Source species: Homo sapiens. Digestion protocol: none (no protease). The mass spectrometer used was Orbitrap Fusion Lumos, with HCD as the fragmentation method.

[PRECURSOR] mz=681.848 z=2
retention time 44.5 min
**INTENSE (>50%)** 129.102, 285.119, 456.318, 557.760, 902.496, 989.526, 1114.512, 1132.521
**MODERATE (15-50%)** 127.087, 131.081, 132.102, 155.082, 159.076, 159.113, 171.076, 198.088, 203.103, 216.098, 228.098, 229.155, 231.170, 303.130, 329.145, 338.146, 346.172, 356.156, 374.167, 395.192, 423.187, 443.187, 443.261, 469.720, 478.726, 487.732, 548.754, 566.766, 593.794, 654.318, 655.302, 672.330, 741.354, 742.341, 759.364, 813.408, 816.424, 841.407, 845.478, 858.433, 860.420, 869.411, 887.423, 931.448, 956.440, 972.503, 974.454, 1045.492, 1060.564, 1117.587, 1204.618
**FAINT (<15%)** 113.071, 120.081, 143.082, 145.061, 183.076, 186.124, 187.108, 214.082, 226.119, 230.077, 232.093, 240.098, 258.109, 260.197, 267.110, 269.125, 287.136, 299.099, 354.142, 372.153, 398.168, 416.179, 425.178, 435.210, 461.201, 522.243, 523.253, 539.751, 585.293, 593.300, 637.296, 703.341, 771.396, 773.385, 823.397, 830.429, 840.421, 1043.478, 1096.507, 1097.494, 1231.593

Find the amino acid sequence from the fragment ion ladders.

With a charge of 2+, the precursor at m/z 681.848 amounts to 1361.681 Da as a neutral molecule.

y ladder, read from the C-terminal end, beginning with water plus a proton (19.018):
y1 132.102: +113.084 = L/I
y2 231.170: +99.068 = V
y? 845.478: +614.308 = a gap that this step does not resolve
y? 902.496: +57.018 = G
y? 989.526: +87.030 = S
y? 1060.564: +71.038 = A
y? 1117.587: +57.023 = G
y? 1204.618: +87.031 = S
The last y ion falls 158.07 short of MH+, which corresponds to a gap consistent with A + S, or G + T

b series, read from the N-terminus, starting from a proton (1.007):
b2 159.076: +158.069 = a gap consistent with A + S, or G + T
b4 303.130: +144.054 = a gap consistent with G + S
b5 374.167: +71.037 = A
b6 461.201: +87.034 = S
b? 703.341: +242.140 = a gap consistent with E + L/I, or K + N
b? 816.424: +113.083 = L/I
b? 931.448: +115.024 = D
b? 1045.492: +114.044 = N
b? 1132.521: +87.029 = S
b? 1231.593: +99.072 = V
Between the last b ion and the whole peptide (MH+ - H2O): 113.09 = L/I

Between the cleavages of b 703.341 and y 845.478, by the precursor mass: 185.12 = a gap consistent with G + K

Sequence with mass gaps: <gap 158.069>SGASG<gap 185.12>LDNSVL. L is written for L/I.

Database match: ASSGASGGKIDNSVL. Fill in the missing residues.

158.069 = AS (calculated 158.069)
185.12 = GK (calculated 185.116)
Peptide mass: 1361.679 Da (calculated).

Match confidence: 99%
Explained peaks: 131.081 a2 | 132.102 y1 | 145.061 internal SG | 159.076 b2 | 159.113 internal SV-CO | 186.124 internal GK | 187.108 internal SV | 198.088 internal SGA-H2O | 214.082 internal SSG-H2O | 216.098 internal SGA | 228.098 b3-H2O | 230.077 internal DN | 231.170 y2 | 232.093 internal SSG | 285.119 b4-H2O | 303.130 b4 | 346.172 a5 | 356.156 b5-H2O | 374.167 b5 | 416.179 internal DNSV | 443.187 b6-H2O | 461.201 b6 | 523.253 b12^2 | 557.760 b13-H2O^2 | 566.766 b13^2 | 703.341 b9 | 816.424 b10 | 845.478 y8 | 902.496 y9 | 931.448 b11 | 972.503 y10-NH3 | 989.526 y10 | 1045.492 b12 | 1060.564 y11 | 1114.512 b13-H2O | 1117.587 y12 | 1132.521 b13 | 1204.618 y13 | 1231.593 b14